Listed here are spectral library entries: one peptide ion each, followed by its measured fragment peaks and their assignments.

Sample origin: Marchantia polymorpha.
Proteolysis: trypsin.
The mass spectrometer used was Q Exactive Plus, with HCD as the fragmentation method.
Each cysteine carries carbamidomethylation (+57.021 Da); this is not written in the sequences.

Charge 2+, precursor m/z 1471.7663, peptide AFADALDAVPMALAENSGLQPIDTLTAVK
MZ 246.181 INT 6 (y2)
MZ 300.154 INT 7 (int(DAL))
MZ 317.217 INT 11 (y3)
MZ 334.139 INT 6 (int(FAD))
MZ 357.175 INT 7
MZ 371.191 INT 13 (int(ADAL))
MZ 405.175 INT 19 (b4)
MZ 415.182 INT 6 (int(DALD))
MZ 418.265 INT 13 (y4)
MZ 442.221 INT 8
MZ 470.259 INT 12
MZ 476.211 INT 24 (b5)
MZ 486.219 INT 12
MZ 504.244 INT 6
MZ 518.257 INT 10
MZ 530.260 INT 7
MZ 541.296 INT 9
MZ 544.279 INT 6
MZ 557.257 INT 12
MZ 575.280 INT 10
MZ 585.286 INT 9
MZ 589.295 INT 22 (b6)
MZ 613.298 INT 7 (int(PMALAE))
MZ 628.290 INT 9
MZ 632.397 INT 16 (y6)
MZ 633.283 INT 7
MZ 656.323 INT 17
MZ 658.320 INT 7
MZ 662.276 INT 12
MZ 686.311 INT 19 (b7-H2O)
MZ 688.361 INT 8
MZ 690.304 INT 7
MZ 704.322 INT 30 (b7)
MZ 727.358 INT 22
MZ 730.340 INT 6
MZ 747.409 INT 10
MZ 757.350 INT 15 (b8-H2O)
MZ 758.367 INT 10
MZ 759.400 INT 8
MZ 761.343 INT 25
MZ 775.360 INT 65 (b8)
MZ 785.386 INT 7
MZ 803.389 INT 22
MZ 829.407 INT 9
MZ 846.432 INT 9 (a9)
MZ 856.416 INT 16 (b9-H2O)
MZ 874.427 INT 57 (b9)
MZ 957.558 INT 74 (y9)
MZ 1035.052 INT 14 (y20^2)
MZ 1068.587 INT 10 (y10-NH3)
MZ 1085.615 INT 13 (y10)
MZ 1112.532 INT 15
MZ 1255.720 INT 14 (y12)
MZ 1342.752 INT 13 (y13)
MZ 1437.706 INT 8
MZ 1456.797 INT 13 (y14)
MZ 1585.836 INT 12 (y15)
MZ 1656.878 INT 21 (y16)
MZ 1769.968 INT 11 (y17)
MZ 1840.988 INT 8 (y18)
MZ 2052.074 INT 8 (y20-NH3)
MZ 2069.099 INT 100 (y20)
MZ 2071.041 INT 20
MZ 2168.148 INT 7 (y21)
How sure: confident